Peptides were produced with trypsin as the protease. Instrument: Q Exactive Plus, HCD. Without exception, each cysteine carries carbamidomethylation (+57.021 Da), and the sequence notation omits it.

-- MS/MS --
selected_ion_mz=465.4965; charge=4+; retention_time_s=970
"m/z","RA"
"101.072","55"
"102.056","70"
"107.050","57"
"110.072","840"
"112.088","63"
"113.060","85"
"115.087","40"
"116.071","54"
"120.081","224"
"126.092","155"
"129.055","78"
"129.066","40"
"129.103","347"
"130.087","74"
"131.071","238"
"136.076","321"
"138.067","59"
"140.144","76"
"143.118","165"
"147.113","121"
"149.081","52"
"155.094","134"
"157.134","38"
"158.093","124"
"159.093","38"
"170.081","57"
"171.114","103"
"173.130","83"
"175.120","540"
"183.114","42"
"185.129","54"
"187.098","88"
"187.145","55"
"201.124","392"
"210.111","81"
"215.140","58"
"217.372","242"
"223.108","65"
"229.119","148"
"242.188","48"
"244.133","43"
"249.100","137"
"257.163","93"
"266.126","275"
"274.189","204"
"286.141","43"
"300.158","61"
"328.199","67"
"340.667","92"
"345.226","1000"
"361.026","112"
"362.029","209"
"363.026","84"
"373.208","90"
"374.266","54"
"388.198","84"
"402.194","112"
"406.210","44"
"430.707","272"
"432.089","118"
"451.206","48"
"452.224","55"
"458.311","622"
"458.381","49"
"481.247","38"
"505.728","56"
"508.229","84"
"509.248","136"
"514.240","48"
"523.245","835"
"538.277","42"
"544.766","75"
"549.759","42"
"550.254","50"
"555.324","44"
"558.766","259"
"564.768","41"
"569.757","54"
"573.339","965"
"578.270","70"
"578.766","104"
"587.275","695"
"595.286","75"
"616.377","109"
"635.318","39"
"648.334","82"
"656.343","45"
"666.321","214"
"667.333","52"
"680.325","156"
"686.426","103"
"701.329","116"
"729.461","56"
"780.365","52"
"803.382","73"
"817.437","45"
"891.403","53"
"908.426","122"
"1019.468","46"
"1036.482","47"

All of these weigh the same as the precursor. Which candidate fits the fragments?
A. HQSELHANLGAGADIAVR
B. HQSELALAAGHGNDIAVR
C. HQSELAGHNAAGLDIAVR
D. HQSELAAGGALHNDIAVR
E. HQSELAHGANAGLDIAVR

Choose E, HQSELAHGANAGLDIAVR. The number of matched b and y ions is 10 for A, 9 for B, 14 for C, 9 for D and 16 for E.

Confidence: 0.99
Annotation:
345.226  y3
573.339  y5
110.072  immonium H
523.245  b10++
587.275  b12++
458.311  y4
175.120  y1
201.124  int(LD-CO)
266.126  b2
430.707  b8++
558.766  b11++
666.321  b6
274.189  y2
143.118  int(GL-CO)
229.119  int(LD)
249.100  b2-NH3
158.093  y1-NH3
701.329  b14++
402.194  b7++
578.766  b12-NH3++
686.426  y6
171.114  int(GL)
257.163  y2-NH3
595.286  b5
803.382  b7
102.056  immonium E
328.199  y3-NH3
112.088  immonium R-NH3
300.158  int(DIA)
101.072  immonium Q
185.129  int(LA)
667.333  b6 13C
550.254  b11-NH3++
514.240  b10-H2O++
555.324  y5-H2O
286.141  int(GLD)
549.759  b11-H2O++
129.066  int(GA)
157.134  int(LA-CO)